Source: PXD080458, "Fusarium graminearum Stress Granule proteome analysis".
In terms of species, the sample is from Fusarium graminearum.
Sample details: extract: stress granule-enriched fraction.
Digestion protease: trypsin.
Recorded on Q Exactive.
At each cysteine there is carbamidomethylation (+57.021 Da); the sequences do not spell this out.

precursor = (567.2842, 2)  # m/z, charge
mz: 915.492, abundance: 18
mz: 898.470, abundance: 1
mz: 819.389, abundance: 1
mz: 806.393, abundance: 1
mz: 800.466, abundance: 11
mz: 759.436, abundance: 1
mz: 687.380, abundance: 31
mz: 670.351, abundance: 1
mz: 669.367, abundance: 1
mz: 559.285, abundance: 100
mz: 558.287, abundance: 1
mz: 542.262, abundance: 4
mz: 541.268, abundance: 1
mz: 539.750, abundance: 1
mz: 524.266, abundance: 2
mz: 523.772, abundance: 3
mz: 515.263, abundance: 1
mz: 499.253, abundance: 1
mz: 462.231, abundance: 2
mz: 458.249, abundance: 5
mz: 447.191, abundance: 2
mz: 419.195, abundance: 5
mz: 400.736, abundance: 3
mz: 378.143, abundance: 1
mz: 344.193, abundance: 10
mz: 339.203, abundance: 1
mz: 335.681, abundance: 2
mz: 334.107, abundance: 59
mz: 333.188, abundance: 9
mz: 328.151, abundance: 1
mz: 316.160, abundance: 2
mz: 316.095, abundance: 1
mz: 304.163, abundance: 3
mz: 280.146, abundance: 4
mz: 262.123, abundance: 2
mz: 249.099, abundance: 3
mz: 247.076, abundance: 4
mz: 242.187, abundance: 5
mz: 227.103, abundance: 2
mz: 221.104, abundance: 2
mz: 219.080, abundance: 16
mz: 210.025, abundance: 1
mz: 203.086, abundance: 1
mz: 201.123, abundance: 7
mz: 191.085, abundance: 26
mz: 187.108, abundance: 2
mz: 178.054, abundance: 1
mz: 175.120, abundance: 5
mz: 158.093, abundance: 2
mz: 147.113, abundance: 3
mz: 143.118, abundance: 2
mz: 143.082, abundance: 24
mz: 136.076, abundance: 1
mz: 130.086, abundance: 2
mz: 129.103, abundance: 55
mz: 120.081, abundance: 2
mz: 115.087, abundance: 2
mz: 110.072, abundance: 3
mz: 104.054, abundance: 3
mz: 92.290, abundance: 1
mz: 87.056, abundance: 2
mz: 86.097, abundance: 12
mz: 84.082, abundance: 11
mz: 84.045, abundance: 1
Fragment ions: 175.120 (y1 +R), 333.188 (y3 +TG), 462.231 (y4 +E), 559.285 (y5 +P), 280.146 (y5++), 687.380 (y6 +K), 344.193 (y6++), 800.466 (y7 +I), 400.736 (y7++), 915.492 (y8 +D), 458.249 (y8++), 523.772 (y9++ +M), 219.080 (b2 +SM), 334.107 (b3 +D), 447.191 (b4 +I), 158.093 (y1-NH3), 316.160 (y3-NH3), 541.268 (y5-H2O), 542.262 (y5-NH3), 669.367 (y6-H2O), 670.351 (y6-NH3), 335.681 (y6-NH3++), 898.470 (y8-NH3), 316.095 (b3-H2O), 191.085 (a2), 419.195 (a4), 227.103 (int PE), 242.187 (int IK), 247.076 (int MD), 328.151 (int PET), 84.045 (imm. E-H2O), 84.082 (imm. K-NH3), 86.097 (imm. L/I), 104.054 (imm. M)
Interpretation: SMDIKPETGR
ID confidence: almost certain
Mods: none; Chemical formula: C46H80N14O17S; Calculated monoisotopic mass: 1132.5547 Da; Error: -0.7 ppm; Intensity explained: 73%; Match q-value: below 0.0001; Protein match: NADP-dependent oxidoreductase domain-containing protein (FUG_LOCUS35082, A0A2H3FKB5); Protein positions: 218-227; Neutral mass: 1132.554 Da